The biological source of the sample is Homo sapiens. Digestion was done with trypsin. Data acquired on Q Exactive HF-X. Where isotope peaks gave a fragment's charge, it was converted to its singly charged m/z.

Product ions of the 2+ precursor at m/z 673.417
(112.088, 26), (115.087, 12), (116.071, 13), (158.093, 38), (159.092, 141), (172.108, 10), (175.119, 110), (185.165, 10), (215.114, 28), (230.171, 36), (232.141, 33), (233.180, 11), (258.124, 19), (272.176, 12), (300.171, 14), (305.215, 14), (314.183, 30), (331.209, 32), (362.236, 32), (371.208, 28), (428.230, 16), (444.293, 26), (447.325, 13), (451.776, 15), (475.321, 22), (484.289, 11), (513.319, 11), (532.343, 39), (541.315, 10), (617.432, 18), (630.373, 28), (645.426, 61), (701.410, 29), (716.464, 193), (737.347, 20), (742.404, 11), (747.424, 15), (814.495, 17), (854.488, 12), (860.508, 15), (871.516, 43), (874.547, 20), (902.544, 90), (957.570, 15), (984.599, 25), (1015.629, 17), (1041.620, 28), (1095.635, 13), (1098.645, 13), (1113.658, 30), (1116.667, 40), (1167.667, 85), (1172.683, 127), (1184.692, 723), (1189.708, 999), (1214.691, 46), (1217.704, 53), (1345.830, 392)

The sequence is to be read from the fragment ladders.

A precursor at m/z 673.417 with charge 2+ means a neutral mass of 1344.819 Da.

y ions, from the C-terminus, starting at water plus a proton (19.018):
y1 175.119: +156.101 = R
y2 232.141: +57.022 = G
y3 331.209: +99.068 = V
y4 444.293: +113.084 = L/I
y5 630.373: +186.080 = W
y6 701.410: +71.037 = A
y7 814.495: +113.085 = L/I
y8 871.516: +57.021 = G
y9 984.599: +113.083 = L/I
Beyond the last y ion, up to the whole peptide (MH+): 361.23 = G with the terminal +304.21

The b series is read from the N-terminus and starts from a proton (1.007):
b1 362.236: +361.229 = G with the terminal +304.21
b2 475.321: +113.085 = L/I
b3 532.343: +57.022 = G
b4 645.426: +113.083 = L/I
b5 716.464: +71.038 = A
b6 902.544: +186.080 = W
b7 1015.629: +113.085 = L/I
MH+ - H2O - last b ion: 312.19 = perhaps R + R

The spectrum is assigned to [TMTpro]-GLGLAWIVGR, calculated mass 1344.820 Da. These steps cannot tell L from I.

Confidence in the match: 0.99
Peaks accounted for: 1345.830 (precursor), 716.464 (b5), 159.092 (imm W), 175.119 (y1), 902.544 (b6), 645.426 (b4), 871.516 (y8), 532.343 (b3), 158.093 (y1-NH3), 232.141 (y2), 331.209 (y3), 362.236 (b1), 314.183 (y3-NH3), 701.410 (y6), 215.114 (y2-NH3), 371.208 (internal LAW), 630.373 (y5), 444.293 (y4), 112.088 (imm R-NH3), 984.599 (y9), 475.321 (b2), 874.547 (a6), 617.432 (a4), 814.495 (y7), 1015.629 (b7), 428.230 (internal GLAW), 305.215 (cleaved tag), 447.325 (a2), 854.488 (y8-NH3), 484.289 (y9-NH3++)